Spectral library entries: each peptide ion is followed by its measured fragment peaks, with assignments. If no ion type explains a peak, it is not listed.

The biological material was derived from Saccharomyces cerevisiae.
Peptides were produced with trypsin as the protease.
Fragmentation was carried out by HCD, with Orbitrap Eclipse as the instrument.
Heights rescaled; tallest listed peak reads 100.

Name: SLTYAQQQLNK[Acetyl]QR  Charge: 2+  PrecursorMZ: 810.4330
136.076 24% "imm(Y)"
173.129 52% "a2"
175.120 39% "y1"
201.124 42% "b2"
237.124 30% "int(TY-CO)"
265.118 18% "int(TY)"
284.161 42% "b3-H2O"
286.151 15% "y2-NH3"
302.173 34% "b3"
336.156 15% "int(TYA)"
447.226 25% "b4-H2O"
473.285 37% "y3"
587.327 74% "y4"
700.411 57% "y5"
828.470 65% "y6"
939.502 17% "y7-NH3"
956.528 100% "y7"
1067.560 21% "y8-NH3"
1084.586 87% "y8"
1138.597 17% "y9-NH3"
1155.624 91% "y9"
1318.690 27% "y10"
1419.732 31% "y11"
Reliability: 0.99